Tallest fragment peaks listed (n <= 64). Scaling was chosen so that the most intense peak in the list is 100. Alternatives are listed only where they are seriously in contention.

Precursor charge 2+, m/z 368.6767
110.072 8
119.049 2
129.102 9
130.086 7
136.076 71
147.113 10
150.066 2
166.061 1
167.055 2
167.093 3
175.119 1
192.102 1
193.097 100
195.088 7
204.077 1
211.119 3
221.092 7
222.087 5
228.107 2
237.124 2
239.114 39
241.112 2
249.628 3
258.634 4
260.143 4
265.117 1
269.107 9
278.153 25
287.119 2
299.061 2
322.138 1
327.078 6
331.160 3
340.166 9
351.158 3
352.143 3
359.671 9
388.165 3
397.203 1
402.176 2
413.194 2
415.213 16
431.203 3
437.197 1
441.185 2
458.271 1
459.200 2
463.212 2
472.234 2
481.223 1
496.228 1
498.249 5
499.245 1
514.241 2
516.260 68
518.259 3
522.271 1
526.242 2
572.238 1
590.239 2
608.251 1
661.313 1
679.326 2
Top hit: GYTHMK
Confidence in the match: highly likely, 95%
Mods: none | Calculated mass: 735.3374 Da | From protein: Replication factor C subunit 2 (RFC2, P35250) | Location: 321-326 | Taxon: Homo sapiens
Peaks accounted for: a2 at 193.097, imm(Y) at 136.076, y4 at 516.260, internal TH at 239.114, y2 at 278.153, y3 at 415.213, y1 at 147.113, y5^2+ at 340.166, y1-H2O at 129.102, internal HM at 269.107, precursor-H2O^2+ at 359.671, imm(H) at 110.072, y1-NH3 at 130.086, b2 at 221.092, y4-H2O at 498.249, y4^2+ at 258.634, y2-H2O at 260.143, y4-H2O^2+ at 249.628, y5-H2O^2+ at 331.160, internal TH-CO at 211.119, a4 at 431.203, b4 at 459.200, b5 at 590.239, internal YT-CO at 237.124, y5 at 679.326, b4-H2O at 441.185, internal HM-CO at 241.112, internal YTH at 402.176, b3 at 322.138, y3-H2O at 397.203, y5-H2O at 661.313, internal YT at 265.117

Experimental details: The material is from Homo sapiens. Fragmentation: HCD.